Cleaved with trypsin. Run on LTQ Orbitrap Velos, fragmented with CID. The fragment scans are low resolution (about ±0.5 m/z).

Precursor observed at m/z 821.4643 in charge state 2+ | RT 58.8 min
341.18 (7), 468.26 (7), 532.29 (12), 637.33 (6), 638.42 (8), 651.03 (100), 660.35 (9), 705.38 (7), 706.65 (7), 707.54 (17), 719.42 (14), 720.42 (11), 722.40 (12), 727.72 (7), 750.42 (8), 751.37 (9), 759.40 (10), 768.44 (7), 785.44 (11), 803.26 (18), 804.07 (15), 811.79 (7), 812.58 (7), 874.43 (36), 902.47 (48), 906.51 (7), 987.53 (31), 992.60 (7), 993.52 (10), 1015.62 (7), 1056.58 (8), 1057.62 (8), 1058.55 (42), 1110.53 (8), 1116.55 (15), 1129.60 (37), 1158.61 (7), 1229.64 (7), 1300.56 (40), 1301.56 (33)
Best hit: LTANLAALDVQGTLNK
Assignment confidence: high, 90%
Modifications: none | Formula: C71H124N20O24 | Precursor mass error: +2.6 ppm | Matched intensity: 35% | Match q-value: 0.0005 | Order taken from the database: L1-L5, G12-K16
Annotated peaks:
532.29: y5
660.35: y6
759.40: y7
874.43: y8
987.53: y9
1058.55: y10
1129.60: y11
768.44: b8
1110.53: b11
705.38: y14-18(2+)
637.33: b7-18
638.42: b7-17
750.42: b8-18
751.37: b8-17